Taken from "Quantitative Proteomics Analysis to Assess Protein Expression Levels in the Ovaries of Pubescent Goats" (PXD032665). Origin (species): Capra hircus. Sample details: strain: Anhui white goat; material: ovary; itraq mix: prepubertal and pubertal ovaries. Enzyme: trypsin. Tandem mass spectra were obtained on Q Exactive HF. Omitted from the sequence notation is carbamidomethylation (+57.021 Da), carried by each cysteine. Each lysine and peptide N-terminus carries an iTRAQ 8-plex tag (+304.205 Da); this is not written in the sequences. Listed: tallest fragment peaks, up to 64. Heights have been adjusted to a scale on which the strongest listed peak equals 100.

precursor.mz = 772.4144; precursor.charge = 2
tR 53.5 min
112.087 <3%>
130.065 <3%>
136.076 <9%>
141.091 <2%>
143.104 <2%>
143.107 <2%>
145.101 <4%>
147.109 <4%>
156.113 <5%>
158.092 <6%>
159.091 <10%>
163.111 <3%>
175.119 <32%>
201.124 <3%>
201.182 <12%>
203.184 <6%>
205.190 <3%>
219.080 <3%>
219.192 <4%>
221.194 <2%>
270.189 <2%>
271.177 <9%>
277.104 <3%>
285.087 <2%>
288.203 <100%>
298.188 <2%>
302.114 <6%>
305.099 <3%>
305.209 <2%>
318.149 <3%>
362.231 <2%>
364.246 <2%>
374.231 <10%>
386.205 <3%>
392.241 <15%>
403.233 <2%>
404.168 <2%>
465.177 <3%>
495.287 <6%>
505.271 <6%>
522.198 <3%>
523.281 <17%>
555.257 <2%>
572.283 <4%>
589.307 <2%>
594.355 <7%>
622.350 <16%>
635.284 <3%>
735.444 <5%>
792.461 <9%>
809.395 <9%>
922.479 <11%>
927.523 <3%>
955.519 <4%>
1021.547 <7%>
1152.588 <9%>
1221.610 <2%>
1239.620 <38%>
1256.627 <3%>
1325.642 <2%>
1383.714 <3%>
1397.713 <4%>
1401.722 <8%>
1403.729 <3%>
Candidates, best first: {"SMVLGYWDIR": "99%"}
Modifications: only the fixed ones | Mass error: -1.9 ppm | Matched intensity: 68% | Bonds covered: 9 of 9 | Protein: Glutathione S-transferase (GSTM3, A0A452E0A1) | Order taken from the database: none
Explained peaks: 112.087 (imm(R-NH3)); 136.076 (imm(Y)); 158.092 (y1-NH3); 159.091 (imm(W)); 175.119 (y1); 271.177 (y2-NH3); 288.203 (y2); 302.114 (int(WD)); 364.246 (a1); 386.205 (y3-NH3); 392.241 (b1); 403.233 (y3); 465.177 (int(YWD)); 495.287 (a2); 505.271 (b2-H2O); 522.198 (int(GYWD)); 523.281 (b2); 572.283 (y4-NH3); 589.307 (y4); 594.355 (a3); 622.350 (b3); 735.444 (b4); 792.461 (b5); 809.395 (y6); 922.479 (y7); 927.523 (a6); 955.519 (b6); 1021.547 (y8); 1152.588 (y9); 1256.627 (b8)